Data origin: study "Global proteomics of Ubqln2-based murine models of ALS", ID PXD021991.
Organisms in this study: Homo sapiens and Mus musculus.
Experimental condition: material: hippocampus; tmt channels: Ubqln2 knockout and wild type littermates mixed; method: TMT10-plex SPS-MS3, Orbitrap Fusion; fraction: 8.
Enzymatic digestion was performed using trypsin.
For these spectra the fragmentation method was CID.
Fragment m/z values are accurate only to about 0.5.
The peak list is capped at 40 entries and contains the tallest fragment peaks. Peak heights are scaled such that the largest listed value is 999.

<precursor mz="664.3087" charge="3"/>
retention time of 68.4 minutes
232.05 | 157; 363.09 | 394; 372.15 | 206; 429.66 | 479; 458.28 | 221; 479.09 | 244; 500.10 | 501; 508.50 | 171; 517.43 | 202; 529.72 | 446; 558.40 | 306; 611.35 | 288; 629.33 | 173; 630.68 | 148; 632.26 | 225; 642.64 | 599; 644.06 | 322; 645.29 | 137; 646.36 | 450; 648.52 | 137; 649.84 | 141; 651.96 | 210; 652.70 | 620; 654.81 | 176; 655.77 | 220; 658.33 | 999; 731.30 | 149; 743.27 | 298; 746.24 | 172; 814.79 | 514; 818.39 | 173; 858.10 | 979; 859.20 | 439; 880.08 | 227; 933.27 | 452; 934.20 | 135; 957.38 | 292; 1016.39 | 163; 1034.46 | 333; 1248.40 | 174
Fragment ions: y2 +GR (232.05); y3 +M (363.09); y4 +H (500.10); y5 +E (629.33); y6 +N (743.27); y6^2 (372.15); y7 +D (858.10); y7^2 (429.66); y8 +V (957.38); y8^2 (479.09); y9^2 +T (529.72); y11^2 +SD (630.68); b2 +[TMT6plex]-VE (458.28); b3 +W (644.06); b4 +S (731.30); b5 +S (818.39); b6 +D (933.27); b7 +T (1034.46); b9 +VD (1248.40); b11^2 +NE (746.24); b12^2 +H (814.79); b13^2 +M (880.08); b7-H2O (1016.39); b8-H2O^2 (558.40); parent-H2O^3 (658.33); y7+i (859.20); b6+i (934.20)
Candidate: [TMT6plex]-VEWSSDTVDNEHMGR (high, 99%)
Modified residues: a TMT 6/10/11-plex tag on the N-terminus
Precursor mass error: -0.5 ppm
Cleavages seen: 12 of 14
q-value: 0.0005
From protein: E3 ubiquitin-protein ligase PPP1R11 (Ppp1r11, Q8K1L5)